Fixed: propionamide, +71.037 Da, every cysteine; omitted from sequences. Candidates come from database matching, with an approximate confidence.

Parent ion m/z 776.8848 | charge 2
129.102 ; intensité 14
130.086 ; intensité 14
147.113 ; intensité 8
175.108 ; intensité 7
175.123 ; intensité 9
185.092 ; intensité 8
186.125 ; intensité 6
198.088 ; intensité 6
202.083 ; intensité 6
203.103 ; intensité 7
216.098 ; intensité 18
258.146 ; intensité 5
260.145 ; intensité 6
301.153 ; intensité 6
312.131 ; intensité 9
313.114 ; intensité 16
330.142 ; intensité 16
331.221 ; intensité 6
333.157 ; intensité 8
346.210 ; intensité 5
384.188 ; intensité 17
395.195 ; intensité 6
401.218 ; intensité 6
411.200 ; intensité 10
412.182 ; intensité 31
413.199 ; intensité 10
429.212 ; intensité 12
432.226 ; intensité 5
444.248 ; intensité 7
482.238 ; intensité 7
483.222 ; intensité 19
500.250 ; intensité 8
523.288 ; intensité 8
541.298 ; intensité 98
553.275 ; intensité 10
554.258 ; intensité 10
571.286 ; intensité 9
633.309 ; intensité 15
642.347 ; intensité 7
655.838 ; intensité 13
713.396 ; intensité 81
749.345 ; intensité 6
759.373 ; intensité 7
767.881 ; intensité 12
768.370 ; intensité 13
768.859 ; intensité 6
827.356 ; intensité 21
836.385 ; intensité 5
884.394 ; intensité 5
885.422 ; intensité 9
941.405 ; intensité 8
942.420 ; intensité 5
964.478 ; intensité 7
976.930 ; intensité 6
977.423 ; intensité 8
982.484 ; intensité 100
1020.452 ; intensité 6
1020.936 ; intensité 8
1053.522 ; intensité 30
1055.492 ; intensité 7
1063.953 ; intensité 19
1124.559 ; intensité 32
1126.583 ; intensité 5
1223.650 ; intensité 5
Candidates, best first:
#1 QSNVAAPGDATPPAEK: 0.99
Molecular formula: C65H105N19O25
Monoisotopic mass: 1551.7529 Da
Matched intensity: 73%
Bond coverage: 11 of 15
Source protein: Serine/threonine-protein phosphatase 1 regulatory subunit 10 (PPP1R10, Q96QC0)
Position in protein: 246-261
Organism: Homo sapiens
Peak identities:
y10+	982.484
y5+	541.298
y7+	713.396
y12+	1124.559
b4-NH3+	412.182
y11+	1053.522
b5-NH3+	483.222
b2+	216.098
b3+	330.142
b3-NH3+	313.114
y1-NH3+	130.086
y1-H2O+	129.102
precursor-NH3++	768.370
b4+	429.212
precursor-H2O++	767.881
b6-H2O+	553.275
b4-H2O+	411.200
b6-NH3+	554.258
y9+	885.422
b3-H2O+	312.131
b6+	571.286
b5+	500.250
y1+	147.113
y5-H2O+	523.288
y6+	642.347
y4+	444.248
b5-H2O+	482.238
y10-H2O+	964.478
int SNV	301.153
int SN	202.083
a4+	401.218
b2-H2O+	198.088
int PPAE	395.195
y13+	1223.650
y2-H2O+	258.146

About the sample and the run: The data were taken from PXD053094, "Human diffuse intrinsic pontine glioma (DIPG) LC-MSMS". Organism: Homo sapiens. Sample conditions: material: anti-Flag immunoprecipitate from whole-cell lysate; extract: Flag affinity pull-down, SDS-PAGE gel bands. Cleaved with trypsin. Precursors were fragmented using HCD; instrument: Q Exactive HF.